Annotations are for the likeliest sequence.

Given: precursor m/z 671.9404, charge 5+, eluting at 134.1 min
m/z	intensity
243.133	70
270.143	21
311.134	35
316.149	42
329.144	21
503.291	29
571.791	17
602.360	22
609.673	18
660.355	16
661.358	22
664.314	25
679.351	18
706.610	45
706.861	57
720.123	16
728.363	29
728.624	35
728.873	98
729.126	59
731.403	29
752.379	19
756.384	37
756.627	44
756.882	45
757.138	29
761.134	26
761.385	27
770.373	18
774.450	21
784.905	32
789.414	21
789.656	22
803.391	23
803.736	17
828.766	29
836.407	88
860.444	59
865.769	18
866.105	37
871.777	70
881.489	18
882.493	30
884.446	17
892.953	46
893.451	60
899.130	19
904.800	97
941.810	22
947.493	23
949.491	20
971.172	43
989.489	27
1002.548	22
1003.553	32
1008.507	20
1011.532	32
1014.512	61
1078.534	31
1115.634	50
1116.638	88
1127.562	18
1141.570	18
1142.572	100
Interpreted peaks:
| m/z | ion |
|---|---|
| 503.291 | y4 |
| 602.360 | y5 +V |
| 731.403 | y6 +E |
| 860.444 | y7 +E |
| 989.489 | y8 +E |
| 664.314 | y11 2+ +SNH |
| 728.363 | y12 2+ +K |
| 784.905 | y13 2+ +L |
| 836.407 | y14 2+ +C |
| 892.953 | y15 2+ +I |
| 949.491 | y16 2+ +L |
| 1078.534 | y18 2+ +EE |
| 1142.572 | y19 2+ +K |
| 828.766 | y21 3+ +SL |
| 871.777 | y22 3+ +E |
| 904.800 | y23 3+ +V |
| 947.493 | y24 3+ +Q |
| 971.172 | y25 3+ +A |
| 316.149 | b3 +SDL |
| 884.446 | y15-NH3 2+ |
| 311.134 | int(EAQ-H2O) |
| 329.144 | int(EAQ) |
| 893.451 | y15 2+ isotope |
Possible identities:
1. SDLEAQVESLKEELICLKSNHEEEVNTLR: 99%
Molecular formula: C141H235N39O53S | Monoisotopic mass: 3354.6613 Da | Precursor error: +1.3 ppm | Backbone bonds with an ion: 19 of 28 | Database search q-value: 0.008 | Order taken from the database: S1-L3, S9-L10, S19-H21, N26-R29

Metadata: The study covers Homo sapiens and Mus musculus. Digested with trypsin. Acquisition instrument: Q Exactive.